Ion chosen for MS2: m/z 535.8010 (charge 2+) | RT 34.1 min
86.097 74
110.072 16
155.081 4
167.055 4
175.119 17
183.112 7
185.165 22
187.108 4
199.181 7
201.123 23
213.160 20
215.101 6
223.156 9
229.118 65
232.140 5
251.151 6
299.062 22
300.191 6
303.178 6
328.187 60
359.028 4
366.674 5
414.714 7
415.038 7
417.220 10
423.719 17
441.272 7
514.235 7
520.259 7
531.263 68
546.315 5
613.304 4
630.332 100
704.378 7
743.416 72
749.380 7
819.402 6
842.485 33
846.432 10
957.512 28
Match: IDVLVNNAGR
Est. probability: 99%
Other candidates: none in contention
Modifications: none | Molecular formula: C45H79N15O15 | Calculated monoisotopic mass: 1069.5880 Da | Error: -0.5 ppm | Share of listed intensity explained: 80% | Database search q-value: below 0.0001 | Protein match: Short-chain oxidoreductase (FRAAL4427, Q0RHF9) | Observed mass: 1069.587 Da
Fragment annotation: y6 (630.332), imm. L/I (86.097), y7 (743.416), y5 (531.263), b2 (229.118), b3 (328.187), y8 (842.485), y9 (957.512), a2 (201.123), VL-CO internal (185.165), VL internal (213.160), y1 (175.119), y4 (417.220), b4 (441.272), y5-NH3 (514.235), DV internal (215.101), y3 (303.178), a3 (300.191), y2 (232.140), DV-CO internal (187.108), y6-NH3 (613.304)

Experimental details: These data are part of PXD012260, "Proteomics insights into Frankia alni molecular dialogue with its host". This sample is of Frankia alni ACN14a origin. Sample details: strain: ACN14a. Digestion of the proteins employed trypsin. Which instrument? Q Exactive.